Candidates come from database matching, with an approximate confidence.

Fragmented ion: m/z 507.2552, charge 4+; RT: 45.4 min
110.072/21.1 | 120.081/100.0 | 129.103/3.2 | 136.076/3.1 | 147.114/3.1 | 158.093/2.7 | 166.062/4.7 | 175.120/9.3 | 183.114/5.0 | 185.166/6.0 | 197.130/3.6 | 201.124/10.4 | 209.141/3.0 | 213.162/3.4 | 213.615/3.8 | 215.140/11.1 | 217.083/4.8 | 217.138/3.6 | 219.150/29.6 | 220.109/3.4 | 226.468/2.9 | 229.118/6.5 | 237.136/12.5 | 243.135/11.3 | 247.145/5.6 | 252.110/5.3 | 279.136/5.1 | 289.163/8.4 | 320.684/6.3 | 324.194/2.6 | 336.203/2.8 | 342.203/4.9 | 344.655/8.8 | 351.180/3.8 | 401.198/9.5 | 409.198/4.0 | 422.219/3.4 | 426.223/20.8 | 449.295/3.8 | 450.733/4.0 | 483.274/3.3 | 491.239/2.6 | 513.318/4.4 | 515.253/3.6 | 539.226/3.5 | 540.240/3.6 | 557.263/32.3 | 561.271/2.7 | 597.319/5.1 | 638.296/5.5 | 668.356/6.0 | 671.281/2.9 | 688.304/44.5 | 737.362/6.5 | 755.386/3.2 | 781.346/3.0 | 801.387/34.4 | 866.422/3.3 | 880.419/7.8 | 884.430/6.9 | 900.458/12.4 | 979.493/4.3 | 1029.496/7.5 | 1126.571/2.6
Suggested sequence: FVVHNASELEVLMMHNR 0.99
Modifications: none | Formula: C88H140N26O25S2 | Error: -0.4 ppm | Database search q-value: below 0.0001 | Order not fixed by the main ion series: F1-V2, V3-H4
Annotated peaks: {"y1": 175.120, "y2": 289.163, "y3": 426.223, "y3(2+)": 213.615, "y4": 557.263, "y4(2+)": 279.136, "y5": 688.304, "y5(2+)": 344.655, "y6": 801.387, "y6(2+)": 401.198, "y7": 900.458, "y7(2+)": 450.733, "y8": 1029.496, "y8(2+)": 515.253, "b2": 247.145, "b4": 483.274, "b5": 597.319, "b6": 668.356, "b7": 755.386, "b8": 884.430, "y1-NH3": 158.093, "y3-NH3": 409.198, "y4-NH3": 540.240, "y5-NH3": 671.281, "b8-H2O": 866.422, "a2": 219.150, "VL-CO internal": 185.166, "EV-CO internal": 201.124, "VH-CO internal": 209.141, "VL internal": 213.162, "EL-CO internal": 215.140, "SE internal": 217.083, "EV internal": 229.118, "VH internal": 237.136, "EL internal": 243.135, "HN internal": 252.110, "LEV-H2O internal": 324.194, "VVH internal": 336.203, "LEV internal": 342.203, "VHN internal": 351.180, "VHNA internal": 422.219, "imm H": 110.072, "imm F": 120.081}

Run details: The protease here was trypsin. Fragmentation was done with HCD.